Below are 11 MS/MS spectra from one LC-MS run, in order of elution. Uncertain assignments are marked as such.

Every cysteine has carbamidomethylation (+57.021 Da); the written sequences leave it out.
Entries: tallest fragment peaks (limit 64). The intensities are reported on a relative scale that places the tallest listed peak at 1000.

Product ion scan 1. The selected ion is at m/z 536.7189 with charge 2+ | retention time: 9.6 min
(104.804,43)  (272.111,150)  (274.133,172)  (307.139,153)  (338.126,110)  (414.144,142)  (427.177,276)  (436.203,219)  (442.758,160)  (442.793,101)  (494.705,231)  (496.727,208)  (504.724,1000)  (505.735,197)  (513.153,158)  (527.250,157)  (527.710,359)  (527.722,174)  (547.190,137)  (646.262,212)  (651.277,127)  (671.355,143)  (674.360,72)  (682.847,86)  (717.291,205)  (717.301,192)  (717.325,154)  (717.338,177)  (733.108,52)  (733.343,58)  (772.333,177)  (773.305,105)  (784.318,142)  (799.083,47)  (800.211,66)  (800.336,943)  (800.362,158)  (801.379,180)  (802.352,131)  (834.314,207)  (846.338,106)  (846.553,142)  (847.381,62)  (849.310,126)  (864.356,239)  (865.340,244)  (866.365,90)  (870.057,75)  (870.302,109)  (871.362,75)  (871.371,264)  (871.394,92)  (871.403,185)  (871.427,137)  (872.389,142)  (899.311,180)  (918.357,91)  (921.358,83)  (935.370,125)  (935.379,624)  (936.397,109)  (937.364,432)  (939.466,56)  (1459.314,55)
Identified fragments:
* 547.190 = y3 +Y[+79.9663]ER
* 646.262 = y4 +V
* 717.301 = y5 +A
* 935.370 = y7 +AM[+15.9949]
* 427.177 = b4
* 800.336 = y6-CH4SO
* 871.371 = y7-CH4SO
* 338.126 = b3-H2O
* 504.724 = p-CH4SO++
* 527.710 = p-H2O++
Call: HAM[+15.9949]AVY[+79.9663]ER [high, 90%]
Source protein: Pre-mRNA-splicing factor SYF1 (XAB2, Q9HCS7)
Location: 611-618
Stretches of unproven order: A2-M3, Y6-R8

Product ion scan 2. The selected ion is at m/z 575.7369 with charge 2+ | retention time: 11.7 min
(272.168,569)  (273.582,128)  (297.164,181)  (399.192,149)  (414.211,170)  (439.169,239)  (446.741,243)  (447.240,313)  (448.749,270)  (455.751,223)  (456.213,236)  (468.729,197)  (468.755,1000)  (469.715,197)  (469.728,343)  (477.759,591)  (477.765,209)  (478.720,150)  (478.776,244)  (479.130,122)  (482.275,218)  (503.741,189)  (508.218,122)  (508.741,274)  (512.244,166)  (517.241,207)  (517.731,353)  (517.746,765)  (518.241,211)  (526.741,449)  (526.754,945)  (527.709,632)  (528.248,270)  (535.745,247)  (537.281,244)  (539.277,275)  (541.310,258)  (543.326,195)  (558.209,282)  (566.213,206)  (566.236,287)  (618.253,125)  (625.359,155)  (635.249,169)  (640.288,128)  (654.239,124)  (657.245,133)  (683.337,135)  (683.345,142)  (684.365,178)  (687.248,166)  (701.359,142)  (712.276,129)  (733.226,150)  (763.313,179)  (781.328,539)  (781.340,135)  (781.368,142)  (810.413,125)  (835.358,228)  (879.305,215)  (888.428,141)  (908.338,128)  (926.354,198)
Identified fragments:
* 272.168 = y2 +PR
* 439.169 = y3 +S[+79.9663]
* 879.305 = b7
* 541.310 = y5-H3PO4
* 414.211 = b4-H3PO4
* 781.328 = b7-H3PO4
* 526.754 = p-H3PO4++
Call: RSTS[+79.9663]LSS[+79.9663]PR [low, 55%]; or RS[+79.9663]TSLSS[+79.9663]PR [very low, 20%]; or RST[+79.9663]SLSS[+79.9663]PR [very low, 10%]; or something unlisted [very low, 15%]
Same sequence; the site is what is uncertain.
Source protein: E3 ubiquitin-protein ligase Topors (TOPORS, Q9NS56)
Location: 564-572

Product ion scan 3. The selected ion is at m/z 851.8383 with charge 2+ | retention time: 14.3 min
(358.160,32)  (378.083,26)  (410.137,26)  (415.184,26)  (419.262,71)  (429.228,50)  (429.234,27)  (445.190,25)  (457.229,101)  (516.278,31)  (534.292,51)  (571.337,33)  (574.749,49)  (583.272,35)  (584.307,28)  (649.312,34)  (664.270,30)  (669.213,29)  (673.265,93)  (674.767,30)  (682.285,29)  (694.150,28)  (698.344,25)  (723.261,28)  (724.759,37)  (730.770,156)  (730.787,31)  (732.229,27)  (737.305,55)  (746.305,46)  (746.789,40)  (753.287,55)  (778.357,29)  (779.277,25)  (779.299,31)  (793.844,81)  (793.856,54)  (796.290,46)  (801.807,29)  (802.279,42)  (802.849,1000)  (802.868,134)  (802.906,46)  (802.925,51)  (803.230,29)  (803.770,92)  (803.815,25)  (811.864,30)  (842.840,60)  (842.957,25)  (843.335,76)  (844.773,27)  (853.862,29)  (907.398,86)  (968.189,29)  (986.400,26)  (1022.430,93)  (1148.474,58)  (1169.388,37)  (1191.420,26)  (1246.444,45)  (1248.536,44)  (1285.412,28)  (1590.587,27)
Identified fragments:
* 907.398 = y7
* 1022.430 = y8 +D
* 410.137 = b3 +T[+79.9663]VE
* 796.290 = b7
* 1246.444 = b11
* 445.190 = y7-H2O++
* 583.272 = b6-H3PO4
* 1148.474 = b11-H3PO4
* 802.849 = p-H3PO4++
* 842.840 = p-H2O++
* 843.335 = p-NH3++
* 358.160 = int. VEE
Call: T[+79.9663]VEEAADLS[+79.9663]LGYM[+15.9949]K [moderate, 70%]; or T[+79.9663]VEEAADLSLGY[+79.9663]M[+15.9949]K [very low, 20%]
Same sequence; the site is what is uncertain.
Source protein: Isoaspartyl peptidase/L-asparaginase (ASRGL1, Q7L266)
Location: 243-256

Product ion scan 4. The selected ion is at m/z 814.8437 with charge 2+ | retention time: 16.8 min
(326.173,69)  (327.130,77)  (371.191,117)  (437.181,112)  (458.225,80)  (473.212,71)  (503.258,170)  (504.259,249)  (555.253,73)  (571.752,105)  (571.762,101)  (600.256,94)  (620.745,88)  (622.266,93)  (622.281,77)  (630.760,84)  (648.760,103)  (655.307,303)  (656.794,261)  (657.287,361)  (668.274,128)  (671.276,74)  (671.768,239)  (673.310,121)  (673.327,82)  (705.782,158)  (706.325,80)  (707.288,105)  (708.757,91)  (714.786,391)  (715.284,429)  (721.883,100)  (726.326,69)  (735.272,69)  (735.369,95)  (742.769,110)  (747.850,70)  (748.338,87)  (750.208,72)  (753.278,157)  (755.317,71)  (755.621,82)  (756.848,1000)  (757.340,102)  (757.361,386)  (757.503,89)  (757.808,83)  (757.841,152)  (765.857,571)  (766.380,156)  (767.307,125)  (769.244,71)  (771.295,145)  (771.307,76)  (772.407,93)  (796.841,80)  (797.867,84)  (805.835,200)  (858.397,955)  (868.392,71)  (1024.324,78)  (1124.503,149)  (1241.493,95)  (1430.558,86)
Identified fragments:
* 503.258 = y4
* 858.397 = y7 +PEE
* 620.745 = y10++ +S[+79.9663]SQ
* 671.276 = y11++ +T
* 714.786 = y12++ +S
* 771.295 = b7
* 571.762 = y10-H3PO4++
* 622.281 = y11-H3PO4++
* 705.782 = y12-H2O++
* 755.317 = y13-H2O++
* 371.191 = b4-H2O
* 458.225 = b5-H3PO4
* 673.310 = b7-H3PO4
* 753.278 = b7-H2O
* 765.857 = p-H3PO4++
* 805.835 = p-H2O++
* 715.284 = y12++ isotope
Call: TVSTS[+79.9663]SQPEENVDR [moderate, 70%]; or TVSTSS[+79.9663]QPEENVDR [very low, 20%]; or something unlisted [very low, 10%]
Same sequence; the site is what is uncertain.
Source protein: Tyrosine-protein kinase ABL2 (ABL2, P42684)
Location: 815-828

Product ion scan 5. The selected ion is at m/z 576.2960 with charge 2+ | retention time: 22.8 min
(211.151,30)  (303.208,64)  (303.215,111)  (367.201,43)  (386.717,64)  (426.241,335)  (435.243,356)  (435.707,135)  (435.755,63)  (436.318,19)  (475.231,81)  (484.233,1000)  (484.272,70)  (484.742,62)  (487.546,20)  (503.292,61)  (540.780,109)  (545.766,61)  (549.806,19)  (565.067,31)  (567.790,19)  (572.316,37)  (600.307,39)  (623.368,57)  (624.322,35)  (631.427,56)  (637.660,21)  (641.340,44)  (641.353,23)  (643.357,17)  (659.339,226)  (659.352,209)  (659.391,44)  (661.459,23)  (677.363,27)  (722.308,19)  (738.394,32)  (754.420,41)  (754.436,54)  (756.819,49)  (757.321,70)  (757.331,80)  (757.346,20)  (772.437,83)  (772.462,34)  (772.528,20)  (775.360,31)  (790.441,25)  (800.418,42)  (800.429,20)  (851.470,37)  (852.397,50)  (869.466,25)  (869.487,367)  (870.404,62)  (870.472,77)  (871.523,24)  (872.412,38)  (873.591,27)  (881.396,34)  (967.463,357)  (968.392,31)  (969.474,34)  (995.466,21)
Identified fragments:
* 303.215 = y2 +KR
* 503.292 = y4 +AE
* 757.321 = y6 +SS[+79.9663]
* 870.404 = y7 +L
* 435.707 = y7++
* 967.463 = y8 +P
* 484.233 = y8++
* 540.780 = y9++ +L
* 572.316 = y5-H3PO4
* 659.352 = y6-H3PO4
* 772.437 = y7-H3PO4
* 852.397 = y7-H2O
* 386.717 = y7-H3PO4++
* 869.487 = y8-H3PO4
* 435.243 = y8-H3PO4++
* 475.231 = y8-H2O++
* 567.790 = p-NH3++
Call: ALPLSS[+79.9663]AEKR [moderate, 80%]; or ALPLS[+79.9663]SAEKR [very low, 20%]
Same sequence; the site is what is uncertain.
Source protein: Endoribonuclease Dicer (DICER1, Q9UPY3)
Location: 1011-1020

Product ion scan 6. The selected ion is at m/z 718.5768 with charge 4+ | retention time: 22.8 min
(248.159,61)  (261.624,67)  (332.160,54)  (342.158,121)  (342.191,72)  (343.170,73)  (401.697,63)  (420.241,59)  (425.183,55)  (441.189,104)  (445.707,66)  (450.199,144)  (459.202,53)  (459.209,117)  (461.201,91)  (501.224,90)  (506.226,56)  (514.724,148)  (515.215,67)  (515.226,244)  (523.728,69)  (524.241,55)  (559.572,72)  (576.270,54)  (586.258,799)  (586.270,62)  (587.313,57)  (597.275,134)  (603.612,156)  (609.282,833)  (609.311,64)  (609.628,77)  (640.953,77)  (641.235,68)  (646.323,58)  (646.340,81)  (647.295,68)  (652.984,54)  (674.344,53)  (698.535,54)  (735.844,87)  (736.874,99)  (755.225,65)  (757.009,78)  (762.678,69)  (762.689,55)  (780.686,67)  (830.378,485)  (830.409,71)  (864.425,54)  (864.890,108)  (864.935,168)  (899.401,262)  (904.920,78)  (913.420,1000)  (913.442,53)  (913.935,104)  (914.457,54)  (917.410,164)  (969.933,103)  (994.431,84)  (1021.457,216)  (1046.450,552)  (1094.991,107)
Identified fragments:
* 248.159 = y2 +TK
* 420.241 = y4 +TA
* 646.340 = y6 +PE
* 524.241 = y14+++
* 864.890 = y16++ +GT
* 913.420 = y17++ +P
* 609.282 = y17+++
* 1021.457 = y19++ +SE
* 1094.991 = y20++ +F
* 762.678 = y21+++ +P
* 343.170 = b3 +RGE
* 515.226 = b5 +GD
* 586.258 = b6 +A
* 342.158 = b7++ +P
* 830.378 = b8 +F
* 917.410 = b9 +S
* 459.209 = b9++
* 1046.450 = b10 +E
* 523.728 = b10++
* 401.697 = y8-H3PO4++
* 736.874 = y14-H3PO4++
* 864.425 = y17-H3PO4++
* 899.401 = b9-H2O
* 450.199 = b9-H2O++
* 514.724 = b10-H2O++
* 515.215 = b10-NH3++
* 332.160 = int. PFS
* 461.201 = int. PFSE
Call: RGEGDAPFSEPGTTSTQRPSS[+79.9663]PETATK [low, 55%]; or RGEGDAPFSEPGTTSTQRPS[+79.9663]SPETATK [very low, 15%]; or RGEGDAPFSEPGTTS[+79.9663]TQRPSSPETATK [very low, 15%]; or RGEGDAPFSEPGTT[+79.9663]STQRPSSPETATK [very low, 5%]
Same sequence; the site is what is uncertain.
Source protein: Serine/arginine repetitive matrix protein 2 (SRRM2, Q9UQ35)
Location: 303-329

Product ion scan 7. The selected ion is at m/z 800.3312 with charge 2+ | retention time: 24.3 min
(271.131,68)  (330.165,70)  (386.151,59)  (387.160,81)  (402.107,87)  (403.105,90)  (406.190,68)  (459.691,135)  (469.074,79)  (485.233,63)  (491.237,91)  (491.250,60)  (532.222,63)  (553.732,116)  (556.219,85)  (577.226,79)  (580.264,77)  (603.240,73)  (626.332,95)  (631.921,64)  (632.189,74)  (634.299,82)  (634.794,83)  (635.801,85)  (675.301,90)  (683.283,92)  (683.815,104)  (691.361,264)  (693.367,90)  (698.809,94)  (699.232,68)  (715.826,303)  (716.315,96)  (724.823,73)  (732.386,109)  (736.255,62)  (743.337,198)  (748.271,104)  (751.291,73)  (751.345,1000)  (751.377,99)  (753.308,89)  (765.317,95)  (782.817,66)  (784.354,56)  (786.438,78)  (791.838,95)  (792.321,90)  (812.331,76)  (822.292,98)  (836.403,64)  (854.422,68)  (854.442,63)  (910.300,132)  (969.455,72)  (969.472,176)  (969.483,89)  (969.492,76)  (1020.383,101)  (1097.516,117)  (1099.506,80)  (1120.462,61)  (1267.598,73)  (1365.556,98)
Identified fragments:
* 491.250 = y4
* 691.361 = y6 +SL
* 854.422 = y7 +Y
* 1097.516 = y9 +EN
* 1365.556 = y11 +S[+79.9663]T
* 683.283 = y11++
* 402.107 = b3 +AYS[+79.9663]
* 632.189 = b5 +TE
* 836.403 = y7-H2O
* 1267.598 = y11-H3PO4
* 634.299 = y11-H3PO4++
* 715.826 = y12-H3PO4++
* 751.345 = p-H3PO4++
* 330.165 = int. SLE
Call: AYS[+79.9663]TENYSLESQK [moderate, 75%]; or AYST[+79.9663]ENYSLESQK [very low, 25%]
Same sequence; the site is what is uncertain.
Source protein: FYVE, RhoGEF and PH domain-containing protein 6 (FGD6, Q6ZV73)
Location: 690-702

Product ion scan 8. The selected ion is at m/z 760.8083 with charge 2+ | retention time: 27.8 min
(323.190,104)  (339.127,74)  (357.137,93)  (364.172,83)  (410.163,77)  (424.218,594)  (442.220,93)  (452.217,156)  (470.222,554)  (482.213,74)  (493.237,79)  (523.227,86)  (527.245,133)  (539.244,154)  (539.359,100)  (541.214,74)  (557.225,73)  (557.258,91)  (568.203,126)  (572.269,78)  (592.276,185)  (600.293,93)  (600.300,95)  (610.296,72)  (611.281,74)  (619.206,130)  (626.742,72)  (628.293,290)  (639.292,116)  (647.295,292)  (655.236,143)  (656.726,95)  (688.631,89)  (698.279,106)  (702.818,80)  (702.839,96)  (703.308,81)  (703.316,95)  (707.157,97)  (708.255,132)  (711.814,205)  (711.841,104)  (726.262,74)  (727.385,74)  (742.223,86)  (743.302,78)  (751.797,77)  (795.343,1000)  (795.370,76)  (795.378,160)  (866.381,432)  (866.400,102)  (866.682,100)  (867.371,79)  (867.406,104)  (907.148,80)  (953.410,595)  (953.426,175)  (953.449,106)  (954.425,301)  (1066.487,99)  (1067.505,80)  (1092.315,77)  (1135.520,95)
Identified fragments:
* 482.213 = y3 +CFR
* 698.279 = y5 +SE
* 795.343 = y6 +P
* 866.381 = y7 +A
* 953.410 = y8 +S
* 1066.487 = y9 +I
* 568.203 = b5
* 655.236 = b6 +S
* 726.262 = b7 +A
* 1135.520 = y10-H3PO4
* 647.295 = y12-H3PO4++
* 357.137 = b4-H3PO4
* 470.222 = b5-H3PO4
* 557.258 = b6-H3PO4
* 628.293 = b7-H3PO4
* 708.255 = b7-H2O
* 711.814 = p-H3PO4++
* 751.797 = p-H2O++
Call: ETGS[+79.9663]ISAPSECFR [high, 90%]; or ET[+79.9663]GSISAPSECFR [very low, 10%]
Same sequence; the site is what is uncertain.
Source protein: Sex comb on midleg-like protein 2 (SCML2, Q9UQR0)
Location: 41-53
Stretches of unproven order: E1-S4, S9-E10, C11-R13

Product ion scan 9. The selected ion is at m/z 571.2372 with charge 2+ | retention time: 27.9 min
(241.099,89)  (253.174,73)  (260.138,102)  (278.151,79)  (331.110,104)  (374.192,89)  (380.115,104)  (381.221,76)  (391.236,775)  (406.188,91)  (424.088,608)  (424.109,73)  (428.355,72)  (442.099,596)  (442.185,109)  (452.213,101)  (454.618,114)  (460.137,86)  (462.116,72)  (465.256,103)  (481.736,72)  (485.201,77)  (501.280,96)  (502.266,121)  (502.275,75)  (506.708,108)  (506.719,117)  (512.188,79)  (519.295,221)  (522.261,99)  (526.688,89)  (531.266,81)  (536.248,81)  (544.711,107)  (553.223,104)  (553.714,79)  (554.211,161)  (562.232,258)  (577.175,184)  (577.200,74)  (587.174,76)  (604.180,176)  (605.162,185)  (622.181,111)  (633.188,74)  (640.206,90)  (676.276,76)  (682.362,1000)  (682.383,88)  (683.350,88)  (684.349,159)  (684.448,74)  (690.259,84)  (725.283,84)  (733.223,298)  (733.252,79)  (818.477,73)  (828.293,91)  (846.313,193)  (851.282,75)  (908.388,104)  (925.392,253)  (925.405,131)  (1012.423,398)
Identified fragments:
* 278.151 = y2 +MK
* 391.236 = y3 +L
* 519.295 = y4 +Q
* 682.362 = y5 +Y
* 925.392 = y6 +Y[+79.9663]
* 1012.423 = y7 +S
* 506.719 = y7++
* 502.266 = y4-NH3
* 442.099 = b3-H2O
* 605.162 = b4-H2O
* 733.223 = b5-H2O
* 846.313 = b6-H2O
* 562.232 = p-H2O++
Call: ESY[+79.9663]YQLMK [very high, 99%]
Source protein: Spermidine synthase (SRM, P19623)
Location: 187-194
Stretches of unproven order: M7-K8

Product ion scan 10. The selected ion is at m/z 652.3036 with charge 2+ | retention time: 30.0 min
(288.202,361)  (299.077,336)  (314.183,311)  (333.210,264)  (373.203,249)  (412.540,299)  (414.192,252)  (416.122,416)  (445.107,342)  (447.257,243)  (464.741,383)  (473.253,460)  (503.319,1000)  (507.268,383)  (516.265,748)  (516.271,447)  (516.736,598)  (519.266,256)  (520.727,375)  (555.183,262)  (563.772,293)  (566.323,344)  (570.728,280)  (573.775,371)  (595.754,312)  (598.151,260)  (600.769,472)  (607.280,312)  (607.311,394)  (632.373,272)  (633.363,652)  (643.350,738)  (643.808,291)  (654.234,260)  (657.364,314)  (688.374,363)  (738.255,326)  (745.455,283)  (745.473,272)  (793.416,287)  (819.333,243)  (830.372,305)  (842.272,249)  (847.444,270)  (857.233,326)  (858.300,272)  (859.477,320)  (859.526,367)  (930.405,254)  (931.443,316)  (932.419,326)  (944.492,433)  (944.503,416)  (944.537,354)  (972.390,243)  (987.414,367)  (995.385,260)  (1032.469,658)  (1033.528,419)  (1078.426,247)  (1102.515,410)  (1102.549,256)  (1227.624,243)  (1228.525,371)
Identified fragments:
* 333.210 = y3 +SVK
* 503.319 = y5 +GI
* 632.373 = y6 +E
* 745.455 = y7 +L
* 859.477 = y8 +N
* 1102.515 = y9 +Y[+79.9663]
* 445.107 = b3 +SNY[+79.9663]
* 858.300 = b7
* 654.234 = b5-H2O
Call: SNY[+79.9663]NLEGISVK [high, 90%]
Source protein: Echinoderm microtubule-associated protein-like 3 (EML3, Q32P44)
Location: 207-217
Stretches of unproven order: S1-N2, S9-K11

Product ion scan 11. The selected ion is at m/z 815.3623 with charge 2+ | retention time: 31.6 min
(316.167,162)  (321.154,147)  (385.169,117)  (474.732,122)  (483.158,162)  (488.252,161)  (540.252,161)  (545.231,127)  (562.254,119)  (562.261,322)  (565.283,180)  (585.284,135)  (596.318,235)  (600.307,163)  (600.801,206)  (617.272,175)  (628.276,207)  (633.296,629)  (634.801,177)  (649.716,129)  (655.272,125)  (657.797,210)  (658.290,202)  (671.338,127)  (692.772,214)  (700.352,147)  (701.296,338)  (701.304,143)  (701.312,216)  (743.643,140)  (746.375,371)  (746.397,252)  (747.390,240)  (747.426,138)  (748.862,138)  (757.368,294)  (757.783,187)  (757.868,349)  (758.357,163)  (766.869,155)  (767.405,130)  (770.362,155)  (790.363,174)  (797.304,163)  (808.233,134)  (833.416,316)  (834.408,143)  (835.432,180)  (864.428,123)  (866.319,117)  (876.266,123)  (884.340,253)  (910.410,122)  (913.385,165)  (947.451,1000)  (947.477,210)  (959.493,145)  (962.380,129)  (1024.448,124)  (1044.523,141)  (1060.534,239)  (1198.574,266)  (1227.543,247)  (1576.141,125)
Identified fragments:
* 562.261 = y5
* 633.296 = y6 +A
* 746.375 = y7 +L
* 833.416 = y8 +S
* 947.451 = y9 +N
* 1060.534 = y10 +L
* 1227.543 = y11 +S[+79.9663]
* 657.797 = y12++ +S
* 701.304 = y13++ +S
* 797.304 = b7
* 884.340 = b8 +S
* 545.231 = y5-NH3
* 565.283 = y11-H3PO4++
* 385.169 = b4-H2O
* 585.284 = b6-H3PO4
* 866.319 = b8-H2O
Call: DISSS[+79.9663]LNSLADSNAR [low, 50%]; or DISS[+79.9663]SLNSLADSNAR [very low, 30%]; or DIS[+79.9663]SSLNSLADSNAR [very low, 15%]
Same sequence; the site is what is uncertain.
Source protein: Metastasis-associated protein MTA2 (MTA2, O94776)
Location: 50-64

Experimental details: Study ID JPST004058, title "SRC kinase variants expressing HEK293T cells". Sample organism: Homo sapiens. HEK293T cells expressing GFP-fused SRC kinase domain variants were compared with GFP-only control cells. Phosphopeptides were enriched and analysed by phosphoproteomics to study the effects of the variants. Proteins were digested with trypsin.